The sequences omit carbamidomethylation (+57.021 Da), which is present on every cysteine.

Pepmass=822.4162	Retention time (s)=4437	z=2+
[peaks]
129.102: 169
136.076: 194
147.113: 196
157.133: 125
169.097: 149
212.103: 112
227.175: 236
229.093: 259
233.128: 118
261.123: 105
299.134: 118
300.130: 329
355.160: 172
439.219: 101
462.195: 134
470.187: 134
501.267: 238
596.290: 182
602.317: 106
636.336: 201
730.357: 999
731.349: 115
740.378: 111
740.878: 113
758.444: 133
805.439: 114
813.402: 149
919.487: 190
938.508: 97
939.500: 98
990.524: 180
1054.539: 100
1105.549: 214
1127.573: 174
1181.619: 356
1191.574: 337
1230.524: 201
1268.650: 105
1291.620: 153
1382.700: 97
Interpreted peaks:
- y1, 147.113
- y5, 501.267
- y6, 602.317
- y9, 919.487
- y10, 990.524
- y11, 1105.549
- y13, 1291.620
- y15++, 730.357
- y1-H2O, 129.102
- a2, 157.133
- internal-PAGE, 355.160
- internal-PAGEN[+0.9840], 470.187
Best candidate: ALPAGEN[+0.9840]AGFLTPEGAK
Assignment confidence: secure
Next best: none close
Mods: deamidation on N7 | Elemental formula: C73H114N18O25 | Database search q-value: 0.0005 | Observed mass: 1642.818 Da | Order not fixed by the main ion series: A1-L2, P3-A4, G5-E6, G9-L11, P13-A16

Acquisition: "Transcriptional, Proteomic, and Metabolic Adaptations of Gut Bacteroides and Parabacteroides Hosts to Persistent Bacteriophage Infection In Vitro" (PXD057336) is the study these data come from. Enzymatic digestion was performed using trypsin. The peptide ions were fragmented by HCD; the mass spectrometer was Orbitrap Exploris 480.